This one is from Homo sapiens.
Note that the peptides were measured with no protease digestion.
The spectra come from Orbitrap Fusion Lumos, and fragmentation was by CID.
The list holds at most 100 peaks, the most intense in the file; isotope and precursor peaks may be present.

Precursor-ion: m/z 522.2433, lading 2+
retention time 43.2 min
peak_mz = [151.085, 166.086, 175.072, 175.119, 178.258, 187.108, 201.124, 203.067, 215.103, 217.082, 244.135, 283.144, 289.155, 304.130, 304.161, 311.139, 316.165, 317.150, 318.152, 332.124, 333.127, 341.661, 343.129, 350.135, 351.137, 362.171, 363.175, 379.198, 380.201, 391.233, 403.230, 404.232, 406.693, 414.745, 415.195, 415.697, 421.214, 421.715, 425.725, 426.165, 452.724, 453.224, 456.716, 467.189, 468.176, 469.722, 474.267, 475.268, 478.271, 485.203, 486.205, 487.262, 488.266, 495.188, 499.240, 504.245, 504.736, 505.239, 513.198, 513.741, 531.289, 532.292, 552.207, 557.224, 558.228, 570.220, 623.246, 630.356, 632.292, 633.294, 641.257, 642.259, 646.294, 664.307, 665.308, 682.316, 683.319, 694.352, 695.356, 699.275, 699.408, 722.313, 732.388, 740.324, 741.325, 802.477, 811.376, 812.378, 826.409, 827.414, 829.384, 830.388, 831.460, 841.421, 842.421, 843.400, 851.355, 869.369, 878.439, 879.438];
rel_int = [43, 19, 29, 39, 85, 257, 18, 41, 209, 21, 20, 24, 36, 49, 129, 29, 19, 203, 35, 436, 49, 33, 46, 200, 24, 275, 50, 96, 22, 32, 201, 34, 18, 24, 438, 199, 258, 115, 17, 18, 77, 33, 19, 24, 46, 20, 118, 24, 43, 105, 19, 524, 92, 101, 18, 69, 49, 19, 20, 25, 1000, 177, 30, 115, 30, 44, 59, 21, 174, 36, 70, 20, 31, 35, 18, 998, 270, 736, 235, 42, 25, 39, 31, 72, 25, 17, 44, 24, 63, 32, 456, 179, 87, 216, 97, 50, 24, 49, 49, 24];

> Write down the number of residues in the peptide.
Peptide length = 9 residues.

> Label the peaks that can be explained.
* 175.119 = y1
* 304.161 = y2
* 403.230 = y3
* 474.267 = y4
* 531.289 = y5
* 694.352 = y6
* 841.421 = y7
* 421.214 = y7++
* 203.067 = b2
* 350.135 = b3
* 513.198 = b4
* 570.220 = b5
* 641.257 = b6
* 740.324 = b7
* 869.369 = b8
* 332.124 = b3-H2O
* 495.188 = b4-H2O
* 552.207 = b5-H2O
* 623.246 = b6-H2O
* 722.313 = b7-H2O
* 851.355 = b8-H2O
* 175.072 = a2
* 485.203 = a4
* 283.144 = internal FY-CO
* 311.139 = internal FY
* 333.127 = b3-H2O isotope
* 351.137 = b3 isotope
* 404.232 = y3 isotope
* 421.715 = y7++ isotope
* 475.268 = y4 isotope
* 486.205 = a4 isotope
* 532.292 = y5 isotope
* 642.259 = b6 isotope
* 695.356 = y6 isotope
* 741.325 = b7 isotope
* 842.421 = y7 isotope

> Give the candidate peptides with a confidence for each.
DSFYGAVER (99%)